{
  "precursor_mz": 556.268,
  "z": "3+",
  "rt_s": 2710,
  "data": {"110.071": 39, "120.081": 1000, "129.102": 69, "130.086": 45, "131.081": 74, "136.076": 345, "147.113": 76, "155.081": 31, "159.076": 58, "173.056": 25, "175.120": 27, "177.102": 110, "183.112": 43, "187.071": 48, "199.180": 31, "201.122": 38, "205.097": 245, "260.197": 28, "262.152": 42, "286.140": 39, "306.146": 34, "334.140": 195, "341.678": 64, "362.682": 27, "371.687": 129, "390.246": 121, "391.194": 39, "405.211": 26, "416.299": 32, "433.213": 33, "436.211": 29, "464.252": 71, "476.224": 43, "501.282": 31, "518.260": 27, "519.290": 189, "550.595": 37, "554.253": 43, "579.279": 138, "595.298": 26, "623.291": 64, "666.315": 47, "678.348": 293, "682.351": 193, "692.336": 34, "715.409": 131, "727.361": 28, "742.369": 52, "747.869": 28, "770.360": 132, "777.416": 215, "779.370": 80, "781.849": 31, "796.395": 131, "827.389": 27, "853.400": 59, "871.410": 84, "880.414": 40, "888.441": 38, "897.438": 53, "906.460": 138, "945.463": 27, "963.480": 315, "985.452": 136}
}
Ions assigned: y1+ +K at 147.113 | y3+ +SR at 390.246 | y4+ +E at 519.290 | y5+ +Y at 682.351 | y5++ at 341.678 | y6+ +N at 796.395 | y7+ +T at 897.438 | b2+ +DG at 173.056 | b4+ +FR at 476.224 | b5+ +F at 623.291 | b6+ +F at 770.360 | b7+ +T at 871.410 | b7++ at 436.211 | b8+ +N at 985.452 | y1-H2O+ at 129.102 | y1-NH3+ at 130.086 | y4-H2O+ at 501.282 | y6-NH3+ at 779.370 | y7-NH3+ at 880.414 | b7-H2O+ at 853.400 | a5+ at 595.298 | a6+ at 742.369 | precursor-NH3+++ at 550.595 | internal GF-CO at 177.102 | internal GF at 205.097 | imm(F) at 120.081 | imm(Y) at 136.076
Best match: DGFRFFTNYESRK
Chance of being right: 0.99
Also possible: n/a
Matched intensity: 57%; Backbone bonds with an ion: 9 of 12; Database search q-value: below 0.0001; Measured neutral mass: 1665.782 Da

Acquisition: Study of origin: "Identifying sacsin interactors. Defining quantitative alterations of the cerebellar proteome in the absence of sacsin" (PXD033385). Species in the dataset: Homo sapiens and Mus musculus. Sample conditions: strain: C57BL/6; material: cerebellum; genotype: wild type; extract: whole tissue lysate (8 M urea); method: Orbitrap Exploris 480. Proteolytic enzyme: trypsin. Which fragmentation method? HCD.